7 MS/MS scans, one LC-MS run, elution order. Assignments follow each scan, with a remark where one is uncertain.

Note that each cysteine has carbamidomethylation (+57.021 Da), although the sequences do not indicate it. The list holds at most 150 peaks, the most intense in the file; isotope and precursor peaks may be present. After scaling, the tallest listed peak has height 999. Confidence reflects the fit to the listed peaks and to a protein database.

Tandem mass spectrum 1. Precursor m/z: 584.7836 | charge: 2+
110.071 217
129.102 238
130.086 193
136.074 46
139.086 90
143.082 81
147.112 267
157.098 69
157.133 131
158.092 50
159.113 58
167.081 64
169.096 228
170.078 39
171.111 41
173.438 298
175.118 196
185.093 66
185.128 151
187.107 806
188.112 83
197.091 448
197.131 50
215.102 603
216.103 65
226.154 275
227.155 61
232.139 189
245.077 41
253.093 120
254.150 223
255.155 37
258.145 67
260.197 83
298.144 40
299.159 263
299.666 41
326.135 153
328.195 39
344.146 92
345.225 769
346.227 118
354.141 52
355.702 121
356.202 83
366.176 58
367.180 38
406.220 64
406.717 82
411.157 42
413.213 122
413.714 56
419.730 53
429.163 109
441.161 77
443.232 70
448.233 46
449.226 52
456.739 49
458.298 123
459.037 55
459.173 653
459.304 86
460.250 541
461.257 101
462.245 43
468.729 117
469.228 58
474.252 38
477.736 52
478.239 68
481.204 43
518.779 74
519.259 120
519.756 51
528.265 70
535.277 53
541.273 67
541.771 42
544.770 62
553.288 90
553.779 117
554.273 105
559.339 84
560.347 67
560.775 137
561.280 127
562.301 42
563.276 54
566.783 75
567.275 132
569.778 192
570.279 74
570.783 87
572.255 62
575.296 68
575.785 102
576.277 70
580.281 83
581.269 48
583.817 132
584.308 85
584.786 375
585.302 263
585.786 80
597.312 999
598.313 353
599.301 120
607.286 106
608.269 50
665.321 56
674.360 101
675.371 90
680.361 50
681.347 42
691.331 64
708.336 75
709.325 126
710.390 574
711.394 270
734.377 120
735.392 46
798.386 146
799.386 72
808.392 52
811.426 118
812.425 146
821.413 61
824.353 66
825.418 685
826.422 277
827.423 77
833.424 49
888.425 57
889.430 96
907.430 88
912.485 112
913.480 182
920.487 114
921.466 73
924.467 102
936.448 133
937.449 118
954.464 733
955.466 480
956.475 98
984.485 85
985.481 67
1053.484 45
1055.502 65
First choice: (+26)-STEDLHDLGR, good, 85%
Taxon: Fusobacterium nucleatum
Annotation: {"110.071": "imm H", "158.092": "y1-NH3+", "171.111": "int LG", "175.118": "y1+", "187.107": "a2+", "188.112": "a2+ isotope", "197.091": "b2-H2O+", "215.102": "b2+", "216.103": "b2+ isotope", "232.139": "y2+", "245.077": "int ED", "253.093": "int HD", "299.159": "y5++", "326.135": "b3-H2O+", "328.195": "y3-NH3+", "344.146": "b3+", "345.225": "y3+", "346.227": "y3+ isotope", "355.702": "y6++", "356.202": "y6++ isotope", "366.176": "int DLH", "413.213": "y7++", "413.714": "y7++ isotope", "441.161": "b4-H2O+", "443.232": "y4-NH3+", "459.173": "b4+", "460.250": "y4+", "461.257": "y4+ isotope", "468.729": "y8-H2O++", "469.228": "y8-H2O++ isotope", "477.736": "y8++", "481.204": "int DLHD", "519.259": "y9-H2O++", "519.756": "y9-H2O++ isotope", "528.265": "y9++", "572.255": "b5+", "575.785": "prec-H2O++", "576.277": "prec-NH3++", "580.281": "y5-NH3+", "584.786": "prec++", "597.312": "y5+", "598.313": "y5+ isotope", "709.325": "b6+", "710.390": "y6+", "711.394": "y6+ isotope", "808.392": "y7-NH3+", "824.353": "b7+", "825.418": "y7+", "826.422": "y7+ isotope", "827.423": "y7+ 2nd isotope", "936.448": "y8-H2O+", "937.449": "y8-H2O+ isotope", "954.464": "y8+", "955.466": "y8+ isotope", "956.475": "y8+ 2nd isotope", "1055.502": "y9+"}

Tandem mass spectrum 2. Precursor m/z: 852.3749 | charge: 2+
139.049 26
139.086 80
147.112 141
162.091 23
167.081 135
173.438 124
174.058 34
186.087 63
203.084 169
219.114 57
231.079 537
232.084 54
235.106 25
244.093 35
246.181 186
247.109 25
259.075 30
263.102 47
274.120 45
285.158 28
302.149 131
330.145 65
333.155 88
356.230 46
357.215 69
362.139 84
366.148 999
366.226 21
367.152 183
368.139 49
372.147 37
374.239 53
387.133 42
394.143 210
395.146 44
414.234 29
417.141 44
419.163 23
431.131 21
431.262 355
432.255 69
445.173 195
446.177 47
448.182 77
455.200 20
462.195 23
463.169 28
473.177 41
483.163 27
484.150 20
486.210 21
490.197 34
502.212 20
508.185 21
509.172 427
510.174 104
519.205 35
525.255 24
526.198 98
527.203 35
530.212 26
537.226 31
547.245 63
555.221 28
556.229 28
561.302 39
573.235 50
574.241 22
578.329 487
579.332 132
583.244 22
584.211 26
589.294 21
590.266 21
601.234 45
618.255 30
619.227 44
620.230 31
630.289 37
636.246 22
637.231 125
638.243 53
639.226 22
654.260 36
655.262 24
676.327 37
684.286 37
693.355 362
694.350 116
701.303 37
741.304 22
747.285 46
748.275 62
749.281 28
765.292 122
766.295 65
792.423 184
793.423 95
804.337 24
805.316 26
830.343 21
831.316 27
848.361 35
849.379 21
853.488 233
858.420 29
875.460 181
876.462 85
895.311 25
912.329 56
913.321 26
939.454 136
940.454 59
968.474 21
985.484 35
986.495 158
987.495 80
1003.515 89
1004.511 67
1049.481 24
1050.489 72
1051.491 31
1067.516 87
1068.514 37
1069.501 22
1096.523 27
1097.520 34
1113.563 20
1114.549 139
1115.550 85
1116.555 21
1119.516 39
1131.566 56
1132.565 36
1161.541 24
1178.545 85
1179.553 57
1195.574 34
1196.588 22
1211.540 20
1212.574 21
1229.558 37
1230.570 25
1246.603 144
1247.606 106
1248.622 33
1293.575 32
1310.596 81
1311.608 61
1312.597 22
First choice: (ac)-MGYDQQM(ox)VDFGQVK, good, 90%
Chemical formula: C73H110N18O25S2
Taxon: Fusobacterium nucleatum
Annotation: {"147.112": "y1+", "174.058": "b1+", "186.087": "int GQ", "203.084": "a2+", "231.079": "b2+", "232.084": "b2+ isotope", "235.106": "int DF-CO", "244.093": "int DQ", "246.181": "y2+", "247.109": "int M(ox)V", "263.102": "int DF", "285.158": "int GQV", "333.155": "int FGQ", "356.230": "y3-H2O+", "357.215": "y3-NH3+", "362.139": "int M(ox)VD", "366.148": "a3+", "367.152": "a3+ isotope", "374.239": "y3+", "394.143": "b3+", "395.146": "b3+ isotope", "414.234": "y4-NH3+", "431.262": "y4+", "448.182": "int DFGQ", "490.197": "int QM(ox)VD", "509.172": "b4+", "510.174": "b4+ isotope", "525.255": "y9-H2O++", "561.302": "y5-NH3+", "578.329": "y5+", "579.332": "y5+ isotope", "637.231": "b5+", "676.327": "y6-NH3+", "693.355": "y6+", "765.292": "b6+", "766.295": "b6+ isotope", "792.423": "y7+", "793.423": "y7+ isotope", "875.460": "y8-CH4SO+", "876.462": "y8-CH4SO+ isotope", "912.329": "b7+", "939.454": "y8+", "940.454": "y8+ isotope", "1003.515": "y9-CH4SO+", "1004.511": "y9-CH4SO+ isotope", "1050.489": "y9-NH3+", "1051.491": "y9-NH3+ isotope", "1067.516": "y9+", "1068.514": "y9+ isotope", "1178.545": "y10-NH3+", "1179.553": "y10-NH3+ isotope", "1195.574": "y10+", "1246.603": "y11-CH4SO+", "1247.606": "y11-CH4SO+ isotope", "1293.575": "y11-NH3+", "1310.596": "y11+", "1311.608": "y11+ isotope"}

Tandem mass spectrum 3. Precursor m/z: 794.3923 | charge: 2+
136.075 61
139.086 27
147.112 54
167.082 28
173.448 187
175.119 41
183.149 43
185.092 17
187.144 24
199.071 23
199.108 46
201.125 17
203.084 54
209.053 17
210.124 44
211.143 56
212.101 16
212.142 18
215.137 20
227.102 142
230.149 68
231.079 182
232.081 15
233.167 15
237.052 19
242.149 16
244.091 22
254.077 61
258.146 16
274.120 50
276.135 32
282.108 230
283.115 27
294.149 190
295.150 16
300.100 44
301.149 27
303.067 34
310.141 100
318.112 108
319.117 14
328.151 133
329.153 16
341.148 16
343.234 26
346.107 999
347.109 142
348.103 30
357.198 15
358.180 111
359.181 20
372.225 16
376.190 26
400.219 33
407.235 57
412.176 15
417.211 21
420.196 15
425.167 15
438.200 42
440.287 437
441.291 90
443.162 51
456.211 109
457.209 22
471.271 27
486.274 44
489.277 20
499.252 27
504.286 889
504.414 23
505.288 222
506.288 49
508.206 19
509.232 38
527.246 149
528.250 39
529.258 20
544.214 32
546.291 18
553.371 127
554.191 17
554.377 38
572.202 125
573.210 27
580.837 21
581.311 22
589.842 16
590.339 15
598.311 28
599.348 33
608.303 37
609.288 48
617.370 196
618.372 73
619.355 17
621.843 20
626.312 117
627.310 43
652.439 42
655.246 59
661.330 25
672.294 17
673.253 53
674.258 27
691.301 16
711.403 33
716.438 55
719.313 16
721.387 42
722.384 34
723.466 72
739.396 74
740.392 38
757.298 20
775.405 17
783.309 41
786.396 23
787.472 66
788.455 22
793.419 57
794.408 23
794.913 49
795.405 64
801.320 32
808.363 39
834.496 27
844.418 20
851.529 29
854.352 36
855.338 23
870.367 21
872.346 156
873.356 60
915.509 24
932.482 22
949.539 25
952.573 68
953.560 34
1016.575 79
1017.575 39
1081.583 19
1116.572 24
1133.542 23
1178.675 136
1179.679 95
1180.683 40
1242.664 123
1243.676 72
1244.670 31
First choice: (ac)-MGDPETQAVLPLM(ox)K, good, 90%
Chemical formula: C68H114N16O23S2
Taxon: Fusobacterium nucleatum
Annotation: {"147.112": "y1+", "183.149": "int LP-CO", "199.108": "int PE-CO", "203.084": "a2+", "211.143": "int LP", "227.102": "int PE", "230.149": "y2-CH4SO+", "231.079": "b2+", "232.081": "b2+ isotope", "294.149": "y2+", "295.150": "y2+ isotope", "301.149": "int TQA", "310.141": "int PET-H2O", "318.112": "a3+", "319.117": "a3+ isotope", "328.151": "int PET", "329.153": "int PET isotope", "343.234": "y3-CH4SO+", "346.107": "b3+", "347.109": "b3+ isotope", "358.180": "int PLM(ox)", "359.181": "int PLM(ox) isotope", "400.219": "int TQAV", "407.235": "y3+", "440.287": "y4-CH4SO+", "441.291": "y4-CH4SO+ isotope", "443.162": "b4+", "456.211": "int PETQ", "486.274": "y4-H2O+", "504.286": "y4+", "505.288": "y4+ isotope", "506.288": "y4+ 2nd isotope", "527.246": "int PETQA", "528.250": "int PETQA isotope", "529.258": "int PETQA 2nd isotope", "553.371": "y5-CH4SO+", "554.191": "b5-H2O+", "554.377": "y5-CH4SO+ isotope", "572.202": "b5+", "573.210": "b5+ isotope", "589.842": "y11-CH4SO++", "590.339": "y11-CH4SO++ isotope", "617.370": "y5+", "618.372": "y5+ isotope", "621.843": "y11++", "626.312": "int PETQAV", "627.310": "int PETQAV isotope", "652.439": "y6-CH4SO+", "655.246": "b6-H2O+", "673.253": "b6+", "674.258": "b6+ isotope", "716.438": "y6+", "783.309": "b7-H2O+", "787.472": "y7+", "801.320": "b7+", "854.352": "b8-H2O+", "872.346": "b8+", "873.356": "b8+ isotope", "1016.575": "y9+", "1017.575": "y9+ isotope", "1178.675": "y11-CH4SO+", "1179.679": "y11-CH4SO+ isotope", "1180.683": "y11-CH4SO+ 2nd isotope", "1242.664": "y11+", "1243.676": "y11+ isotope", "1244.670": "y11+ 2nd isotope"}

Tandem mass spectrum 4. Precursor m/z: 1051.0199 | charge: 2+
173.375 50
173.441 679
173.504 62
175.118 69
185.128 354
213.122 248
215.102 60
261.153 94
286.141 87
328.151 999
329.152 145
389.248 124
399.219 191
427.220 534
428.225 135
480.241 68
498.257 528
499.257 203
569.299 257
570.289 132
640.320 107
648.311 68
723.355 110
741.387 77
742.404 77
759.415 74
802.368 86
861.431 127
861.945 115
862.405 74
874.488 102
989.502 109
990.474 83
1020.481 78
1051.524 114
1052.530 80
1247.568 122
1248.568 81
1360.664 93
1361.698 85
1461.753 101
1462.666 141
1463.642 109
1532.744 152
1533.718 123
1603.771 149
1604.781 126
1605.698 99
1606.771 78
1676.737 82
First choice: (+26)-SVDVAAATLEEDDQELKNK, good, 90%
Taxon: Fusobacterium nucleatum
Annotation: {"185.128": "a2+", "213.122": "b2+", "215.102": "int VD", "261.153": "y2+", "286.141": "int DVA", "328.151": "b3+", "329.152": "b3+ isotope", "389.248": "y3+", "427.220": "b4+", "428.225": "b4+ isotope", "480.241": "b5-H2O+", "498.257": "b5+", "499.257": "b5+ isotope", "569.299": "b6+", "640.320": "b7+", "723.355": "b8-H2O+", "741.387": "b8+", "742.404": "y6-NH3+", "989.502": "y8+", "1247.568": "y10+", "1248.568": "y10+ isotope", "1360.664": "y11+", "1532.744": "y13+", "1603.771": "y14+", "1604.781": "y14+ isotope"}

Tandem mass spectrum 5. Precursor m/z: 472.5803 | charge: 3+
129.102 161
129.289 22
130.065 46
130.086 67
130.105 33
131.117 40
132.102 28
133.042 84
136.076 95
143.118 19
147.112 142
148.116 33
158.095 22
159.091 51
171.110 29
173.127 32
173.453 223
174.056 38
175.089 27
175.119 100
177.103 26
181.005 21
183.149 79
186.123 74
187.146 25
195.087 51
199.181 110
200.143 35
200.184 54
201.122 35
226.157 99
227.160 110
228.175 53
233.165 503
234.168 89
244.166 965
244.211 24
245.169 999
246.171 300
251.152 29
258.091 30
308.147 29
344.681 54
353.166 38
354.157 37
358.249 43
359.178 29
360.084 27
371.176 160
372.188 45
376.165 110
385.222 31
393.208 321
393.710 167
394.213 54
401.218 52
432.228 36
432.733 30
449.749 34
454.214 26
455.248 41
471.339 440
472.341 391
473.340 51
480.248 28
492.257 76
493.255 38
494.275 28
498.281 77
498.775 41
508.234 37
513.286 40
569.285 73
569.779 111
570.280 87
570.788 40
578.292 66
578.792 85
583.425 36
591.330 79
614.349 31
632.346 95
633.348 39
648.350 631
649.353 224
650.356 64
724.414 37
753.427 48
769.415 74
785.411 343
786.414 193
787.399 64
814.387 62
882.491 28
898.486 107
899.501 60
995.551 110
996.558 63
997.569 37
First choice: FICPLHGVVW(diox)R, good, 90%
Chemical formula: C66H98N18O15S
Taxon: Fusobacterium nucleatum
Annotation: {"133.042": "imm C(cam)", "158.095": "y1-NH3+", "159.091": "imm W", "175.119": "y1+", "233.165": "a2+", "234.168": "a2+ isotope", "371.176": "int ICP", "376.165": "y2-NH3+", "393.208": "y6++", "393.710": "y6++ isotope", "394.213": "y6++ 2nd isotope", "449.749": "y7++", "492.257": "y3+", "493.255": "y3+ isotope", "498.281": "y8++", "508.234": "int CPLH", "569.779": "y9-NH3++", "570.280": "y9-NH3++ isotope", "578.292": "y9++", "578.792": "y9++ isotope", "591.330": "y4+", "648.350": "y5+", "649.353": "y5+ isotope", "650.356": "y5+ 2nd isotope", "785.411": "y6+", "786.414": "y6+ isotope", "898.486": "y7+", "995.551": "y8+", "996.558": "y8+ isotope", "997.569": "y8+ 2nd isotope"}

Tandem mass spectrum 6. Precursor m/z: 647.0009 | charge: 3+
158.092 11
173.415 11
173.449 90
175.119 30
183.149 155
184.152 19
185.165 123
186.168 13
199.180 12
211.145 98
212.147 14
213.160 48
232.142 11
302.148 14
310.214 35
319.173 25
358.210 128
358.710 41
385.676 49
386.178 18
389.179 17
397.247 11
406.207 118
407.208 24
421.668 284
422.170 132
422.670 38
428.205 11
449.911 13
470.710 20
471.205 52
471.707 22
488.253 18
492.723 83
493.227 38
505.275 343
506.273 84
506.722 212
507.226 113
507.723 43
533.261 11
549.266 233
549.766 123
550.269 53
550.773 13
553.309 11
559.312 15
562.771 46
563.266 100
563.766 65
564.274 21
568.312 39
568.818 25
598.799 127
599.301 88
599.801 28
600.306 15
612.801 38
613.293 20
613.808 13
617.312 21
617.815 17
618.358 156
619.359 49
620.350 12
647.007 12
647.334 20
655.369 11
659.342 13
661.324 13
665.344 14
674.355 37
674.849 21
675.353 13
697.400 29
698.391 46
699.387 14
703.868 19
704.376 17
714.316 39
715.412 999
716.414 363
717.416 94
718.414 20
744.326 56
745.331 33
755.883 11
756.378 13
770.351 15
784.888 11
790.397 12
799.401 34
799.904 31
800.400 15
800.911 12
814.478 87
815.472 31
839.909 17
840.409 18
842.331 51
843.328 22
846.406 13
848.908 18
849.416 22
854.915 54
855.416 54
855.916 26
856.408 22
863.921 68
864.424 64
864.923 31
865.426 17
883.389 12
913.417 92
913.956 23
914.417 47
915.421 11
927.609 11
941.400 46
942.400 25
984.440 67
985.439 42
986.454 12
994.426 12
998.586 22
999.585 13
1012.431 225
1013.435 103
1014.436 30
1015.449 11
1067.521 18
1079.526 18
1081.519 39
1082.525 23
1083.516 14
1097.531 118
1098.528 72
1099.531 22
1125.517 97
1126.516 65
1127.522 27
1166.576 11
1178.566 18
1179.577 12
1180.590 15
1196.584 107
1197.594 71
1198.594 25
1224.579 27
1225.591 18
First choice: LVESYPDVAIVPIVSSGR with a calcium ion in place of two protons (+37.947 Da) (unlocalised), good, 90%
Taxon: Fusobacterium nucleatum
Annotation: {"158.092": "y1-NH3+", "175.119": "y1+", "183.149": "int PI-CO", "184.152": "int PI-CO isotope", "185.165": "a2+", "186.168": "a2+ isotope", "211.145": "int PI", "212.147": "int PI isotope", "213.160": "b2+", "232.142": "y2+", "302.148": "y3-NH3+", "310.214": "int IVP", "319.173": "y3+", "358.210": "y7++", "358.710": "y7++ isotope", "389.179": "y4-NH3+", "397.247": "int PIVS", "406.207": "y4+", "407.208": "y4+ isotope", "488.253": "y5-NH3+", "505.275": "y5+", "617.312": "y12-NH3++", "617.815": "y12-NH3++ isotope", "618.358": "y6+", "619.359": "y6+ isotope", "665.344": "y13-H2O++", "674.355": "y13++", "697.400": "y7-H2O+", "698.391": "y7-NH3+", "715.412": "y7+", "716.414": "y7+ isotope", "717.416": "y7+ 2nd isotope", "718.414": "y7+ 3rd isotope", "755.883": "y14++", "756.378": "y14++ isotope", "790.397": "y15-H2O++", "799.401": "y15++", "799.904": "y15++ isotope", "800.400": "y15++ 2nd isotope", "814.478": "y8+", "842.331": "b7+", "843.328": "b7+ isotope", "854.915": "y16-H2O++", "855.416": "y16-H2O++ isotope", "855.916": "y16-H2O++ 2nd isotope", "863.921": "y16++", "864.424": "y16++ isotope", "864.923": "y16++ 2nd isotope", "865.426": "y16++ 3rd isotope", "941.400": "b8+", "942.400": "b8+ isotope", "984.440": "a9+", "985.439": "a9+ isotope", "994.426": "b9-H2O+", "1012.431": "b9+", "1013.435": "b9+ isotope", "1014.436": "b9+ 2nd isotope", "1125.517": "b10+", "1126.516": "b10+ isotope", "1127.522": "b10+ 2nd isotope", "1196.584": "a11+", "1197.594": "a11+ isotope", "1198.594": "a11+ 2nd isotope", "1224.579": "b11+", "1225.591": "b11+ isotope"}

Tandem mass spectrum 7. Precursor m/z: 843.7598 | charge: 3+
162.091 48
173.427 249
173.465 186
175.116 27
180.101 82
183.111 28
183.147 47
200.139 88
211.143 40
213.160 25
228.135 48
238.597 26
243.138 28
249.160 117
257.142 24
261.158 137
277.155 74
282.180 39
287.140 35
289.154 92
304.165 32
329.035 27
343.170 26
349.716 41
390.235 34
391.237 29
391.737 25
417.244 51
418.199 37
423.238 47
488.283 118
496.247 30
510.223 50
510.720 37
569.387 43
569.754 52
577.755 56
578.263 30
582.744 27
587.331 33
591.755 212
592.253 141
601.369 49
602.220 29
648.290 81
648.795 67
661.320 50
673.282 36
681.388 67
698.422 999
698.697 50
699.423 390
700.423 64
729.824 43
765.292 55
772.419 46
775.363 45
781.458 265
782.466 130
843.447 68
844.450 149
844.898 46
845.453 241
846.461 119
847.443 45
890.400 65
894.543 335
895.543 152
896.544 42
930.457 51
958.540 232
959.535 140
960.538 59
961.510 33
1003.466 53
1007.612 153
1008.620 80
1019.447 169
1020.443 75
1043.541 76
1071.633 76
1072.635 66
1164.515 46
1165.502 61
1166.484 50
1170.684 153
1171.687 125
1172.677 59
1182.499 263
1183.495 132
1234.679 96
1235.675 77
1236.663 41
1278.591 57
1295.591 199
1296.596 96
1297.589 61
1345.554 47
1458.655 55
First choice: (+26)-VYEKDNDEYIYILM(ox)PLALRE, fair, 65%
Annotation: {"211.143": "int PL", "249.160": "int YI-CO", "261.158": "a2+", "277.155": "int YI", "282.180": "int PLA", "287.140": "y2-NH3+", "289.154": "b2+", "304.165": "y2+", "349.716": "y6++", "417.244": "y3+", "418.199": "b3+", "423.238": "y7++", "488.283": "y4+", "510.223": "b8++", "582.744": "b9-H2O++", "591.755": "b9++", "592.253": "b9++ isotope", "601.369": "y5+", "648.290": "b10++", "648.795": "b10++ isotope", "661.320": "b5+", "681.388": "y6-NH3+", "698.422": "y6+", "699.423": "y6+ isotope", "700.423": "y6+ 2nd isotope", "729.824": "b11++", "775.363": "b6+", "781.458": "y7-CH4SO+", "782.466": "y7-CH4SO+ isotope", "845.453": "y7+", "846.461": "y7+ isotope", "890.400": "b7+", "894.543": "y8-CH4SO+", "895.543": "y8-CH4SO+ isotope", "896.544": "y8-CH4SO+ 2nd isotope", "958.540": "y8+", "1019.447": "b8+", "1020.443": "b8+ isotope", "1071.633": "y9+", "1072.635": "y9+ isotope", "1182.499": "b9+", "1183.495": "b9+ isotope", "1234.679": "y10+", "1235.675": "y10+ isotope", "1295.591": "b10+", "1296.596": "b10+ isotope", "1297.589": "b10+ 2nd isotope", "1458.655": "b11+"}

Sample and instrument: The sample material stems from Fusobacterium nucleatum subsp. nucleatum ATCC 23726. The study maps the RNA landscape of Fusobacterium nucleatum and tests the regulatory sRNA FoxI by proteomics. Total protein or outer membrane fractions were analysed from bacteria carrying an empty vector, a FoxI overexpression plasmid, or a plasmid expressing the mutant FoxI-3C, with a gel region of interest analysed. Sample conditions: strain: ATCC 23726. Digestion was done with trypsin. Instrument: Orbitrap Fusion, HCD.